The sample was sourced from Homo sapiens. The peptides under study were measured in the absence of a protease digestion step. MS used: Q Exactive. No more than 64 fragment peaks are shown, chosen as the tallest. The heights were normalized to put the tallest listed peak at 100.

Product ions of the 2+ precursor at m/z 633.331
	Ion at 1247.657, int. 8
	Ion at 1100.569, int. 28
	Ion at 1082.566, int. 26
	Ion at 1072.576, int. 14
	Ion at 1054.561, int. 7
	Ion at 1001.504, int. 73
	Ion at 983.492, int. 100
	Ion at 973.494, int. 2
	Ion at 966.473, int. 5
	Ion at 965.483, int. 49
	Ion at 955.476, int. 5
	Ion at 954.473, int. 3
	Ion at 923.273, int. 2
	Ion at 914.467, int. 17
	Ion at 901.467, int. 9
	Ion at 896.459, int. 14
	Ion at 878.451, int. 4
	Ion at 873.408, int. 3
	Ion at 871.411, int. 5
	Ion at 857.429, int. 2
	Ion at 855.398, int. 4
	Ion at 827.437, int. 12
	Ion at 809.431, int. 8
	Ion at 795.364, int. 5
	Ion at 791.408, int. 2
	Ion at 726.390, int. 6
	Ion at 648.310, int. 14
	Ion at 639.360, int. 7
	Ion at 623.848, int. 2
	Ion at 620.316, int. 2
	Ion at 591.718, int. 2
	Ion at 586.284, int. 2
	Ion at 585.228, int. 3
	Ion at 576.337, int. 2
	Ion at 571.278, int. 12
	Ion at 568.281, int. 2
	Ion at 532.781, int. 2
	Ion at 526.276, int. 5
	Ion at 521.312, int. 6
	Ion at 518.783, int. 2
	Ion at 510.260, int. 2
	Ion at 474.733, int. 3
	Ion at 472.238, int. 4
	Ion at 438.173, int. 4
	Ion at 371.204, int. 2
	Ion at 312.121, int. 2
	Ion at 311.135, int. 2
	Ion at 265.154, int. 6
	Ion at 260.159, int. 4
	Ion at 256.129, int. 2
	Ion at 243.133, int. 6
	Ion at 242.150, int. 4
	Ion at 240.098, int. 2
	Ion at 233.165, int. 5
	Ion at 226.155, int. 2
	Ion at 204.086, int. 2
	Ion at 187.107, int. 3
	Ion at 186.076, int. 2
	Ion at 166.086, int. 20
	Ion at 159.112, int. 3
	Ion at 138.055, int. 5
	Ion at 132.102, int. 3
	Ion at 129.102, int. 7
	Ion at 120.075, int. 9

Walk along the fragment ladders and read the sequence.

Taking the precursor at m/z 633.331 with its charge of 2+, we get a neutral mass of 1264.647 Da.

b ions in order from the N-terminus, measured from a proton (1.007):
b2 226.155: +225.148 = possibly K + P
b4 526.276: +300.121 = possibly H + Y, or N + W
b5 639.360: +113.084 = L/I
b6 726.390: +87.030 = S
b7 827.437: +101.047 = T
b8 914.467: +87.030 = S
b9 1001.504: +87.037 = S
b10 1100.569: +99.065 = V
Final b -> MH+ less water: 147.08 = F

Putting the steps together: [225.148][300.121]LSTSSVF. This is not a full sequence. Each L may be isoleucine.

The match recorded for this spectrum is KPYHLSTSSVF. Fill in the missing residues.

The gap of 225.148 is KP, calculated 225.148.
The gap of 300.121 is YH, calculated 300.122.
The peptide's calculated mass is 1264.645 Da.

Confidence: near certain
Marked peaks:
- 166.09: y1 +F
- 265.15: y2 +V
- 226.16: b2 +KP
- 526.28: b4 +YH
- 639.36: b5 +L
- 726.39: b6 +S
- 827.44: b7 +T
- 914.47: b8 +S
- 1001.50: b9 +S
- 1100.57: b10 +V
- 371.20: b3-H2O
- 809.43: b7-H2O
- 896.46: b8-H2O
- 983.49: b9-H2O
- 1082.57: b10-H2O
- 1072.58: a10
- 159.11: internal-SV-CO
- 187.11: internal-SV